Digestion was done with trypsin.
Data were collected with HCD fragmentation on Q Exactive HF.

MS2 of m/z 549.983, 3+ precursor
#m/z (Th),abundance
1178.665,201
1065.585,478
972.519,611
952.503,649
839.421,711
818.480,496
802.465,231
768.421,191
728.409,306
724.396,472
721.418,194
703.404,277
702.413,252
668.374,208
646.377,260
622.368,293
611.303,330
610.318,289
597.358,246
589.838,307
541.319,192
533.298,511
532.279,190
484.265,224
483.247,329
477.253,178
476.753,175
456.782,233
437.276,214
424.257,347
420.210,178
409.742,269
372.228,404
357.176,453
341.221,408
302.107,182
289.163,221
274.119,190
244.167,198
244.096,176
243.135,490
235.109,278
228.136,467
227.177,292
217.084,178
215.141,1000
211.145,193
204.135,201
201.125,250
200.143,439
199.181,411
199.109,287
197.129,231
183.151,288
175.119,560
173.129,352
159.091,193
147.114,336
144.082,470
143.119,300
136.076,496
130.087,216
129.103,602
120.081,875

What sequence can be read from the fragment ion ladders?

At charge 3+, a precursor m/z of 549.983 gives a neutral mass of 1646.927 Da.

y fragments, read from the C-terminus, starting with one water and one proton (19.018):
y1 175.119: +156.101 = R
y2 289.163: +114.044 = N
y3 483.247: +194.084 = H(+57.02)
y4 611.303: +128.056 = Q
y5 724.396: +113.093 = L/I
y6 839.421: +115.025 = D
y7 952.503: +113.082 = L/I
y8 1065.585: +113.082 = L/I
y9 1178.665: +113.080 = L/I
Taking the last y ion from MH+ leaves 469.27 = an open gap

Start at 1.007 (a proton) and follow the b series from the N-terminus:
b2 243.135: +242.128 = maybe E + L/I, or K + N; order not shown
b3 357.176: +114.041 = N

b 357.176 plus y 1178.665 differs from the neutral mass plus two protons by 113.10 = L/I

So far the sequence reads <gap 242.128>NLLLLDLQH(+57.02)NR, with masses in place of the unread parts. L = Leu or Ile.

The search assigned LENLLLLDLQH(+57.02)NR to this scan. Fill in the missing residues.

The gap of 242.128 is LE, calculated 242.127.
Whole peptide: calculated 1646.910 Da, measured 1646.927.

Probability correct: 0.90
Assignments:
175.119 y_1
289.163 y_2
483.247 y_3
611.303 y_4
724.396 y_5
839.421 y_6
420.210 y_6++
952.503 y_7
476.753 y_7++
1065.585 y_8
533.298 y_8++
1178.665 y_9
589.838 y_9++
646.377 y_10++
703.404 y_11++
243.135 b_2
357.176 b_3
728.409 b_12-H2O++
215.141 a_2
341.221 internal-NLL
477.253 y_7++ iso1